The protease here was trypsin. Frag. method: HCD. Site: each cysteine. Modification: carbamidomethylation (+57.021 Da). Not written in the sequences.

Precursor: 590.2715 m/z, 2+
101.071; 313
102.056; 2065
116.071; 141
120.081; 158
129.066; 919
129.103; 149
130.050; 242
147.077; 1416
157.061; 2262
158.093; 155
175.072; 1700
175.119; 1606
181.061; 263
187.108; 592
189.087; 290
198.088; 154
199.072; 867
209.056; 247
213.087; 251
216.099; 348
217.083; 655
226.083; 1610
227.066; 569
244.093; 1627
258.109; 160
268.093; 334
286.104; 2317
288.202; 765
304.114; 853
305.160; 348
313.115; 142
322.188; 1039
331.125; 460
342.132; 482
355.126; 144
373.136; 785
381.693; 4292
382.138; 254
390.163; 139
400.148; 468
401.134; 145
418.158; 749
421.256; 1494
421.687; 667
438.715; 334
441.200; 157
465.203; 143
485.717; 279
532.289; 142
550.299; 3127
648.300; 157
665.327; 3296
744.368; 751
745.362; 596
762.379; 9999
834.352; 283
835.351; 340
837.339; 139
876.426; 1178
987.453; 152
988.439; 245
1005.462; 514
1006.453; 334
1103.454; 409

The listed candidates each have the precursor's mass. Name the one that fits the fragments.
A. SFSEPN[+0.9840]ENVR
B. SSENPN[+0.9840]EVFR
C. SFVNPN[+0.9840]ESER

B: SSENPN[+0.9840]EVFR. Match counts for b and y ions: 1 for A, 13 for B and 1 for C.

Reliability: 99%
Ion assignments: 102.056 -> E immonium | 120.081 -> F immonium | 147.077 -> a2 | 157.061 -> b2-H2O | 158.093 -> y1-NH3 | 175.072 -> b2 | 175.119 -> y1 | 189.087 -> SE-CO internal | 199.072 -> SE-H2O internal | 213.087 -> PN[+0.9840] internal | 216.099 -> EN-CO internal | 217.083 -> SE internal | 226.083 -> EN-H2O internal | 244.093 -> EN internal | 286.104 -> b3-H2O | 304.114 -> b3 | 305.160 -> y2-NH3 | 313.115 -> SEN-H2O internal | 322.188 -> y2 | 331.125 -> SEN internal | 342.132 -> PN[+0.9840]E internal | 381.693 -> y6^2+ | 390.163 -> a4 | 400.148 -> b4-H2O | 401.134 -> b4-NH3 | 418.158 -> b4 | 421.256 -> y3 | 438.715 -> y7^2+ | 441.200 -> PN[+0.9840]EV internal | 532.289 -> y4-H2O | 550.299 -> y4 | 648.300 -> y5-NH3 | 665.327 -> y5 | 744.368 -> y6-H2O | 762.379 -> y6 | 876.426 -> y7 | 987.453 -> y8-H2O | 988.439 -> y8-NH3 | 1005.462 -> y8